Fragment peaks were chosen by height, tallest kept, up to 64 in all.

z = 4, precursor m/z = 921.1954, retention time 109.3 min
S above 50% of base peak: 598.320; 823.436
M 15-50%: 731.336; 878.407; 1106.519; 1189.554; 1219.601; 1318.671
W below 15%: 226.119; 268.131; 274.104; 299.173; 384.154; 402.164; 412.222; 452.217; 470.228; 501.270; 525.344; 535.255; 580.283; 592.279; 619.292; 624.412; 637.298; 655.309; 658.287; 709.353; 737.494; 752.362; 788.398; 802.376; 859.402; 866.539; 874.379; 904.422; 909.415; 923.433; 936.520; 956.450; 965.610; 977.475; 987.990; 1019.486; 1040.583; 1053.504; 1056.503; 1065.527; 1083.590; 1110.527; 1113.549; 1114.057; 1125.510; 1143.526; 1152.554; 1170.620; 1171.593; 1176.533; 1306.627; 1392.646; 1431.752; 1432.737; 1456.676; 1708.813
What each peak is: y4 (501.270), y5 (598.320), y7 (823.436), y7^2 (412.222), y8 (936.520), y9 (1083.590), y10 (1170.620), y18^2 (987.990), y21^2 (1113.549), b3 (274.104), b5 (402.164), b8 (655.309), b9 (752.362), b12 (1019.486), b14 (1189.554), b17 (1456.676), y6-NH3 (709.353), b5-H2O (384.154), b8-H2O (637.298), b11-H2O (904.422), int. PQ (226.119), int. GPP[+15.9949] (268.131), int. PPQE (452.217), int. PP[+15.9949]GPP[+15.9949]G (535.255), y21^2 13C (1114.057)
Best candidate: TGDAGPVGPP[+15.9949]GPP[+15.9949]GPP[+15.9949]GPPGPPSGGFDFSFLPQPPQEK - tentative, 40% or another sequence or form - tentative, 60%

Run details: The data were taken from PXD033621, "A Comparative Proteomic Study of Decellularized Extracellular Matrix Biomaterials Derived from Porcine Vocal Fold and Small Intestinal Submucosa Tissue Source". Sample source (organism): Sus scrofa. Proteins were cut into peptides with trypsin. The mass spectrometer used for acquisition was Orbitrap Fusion.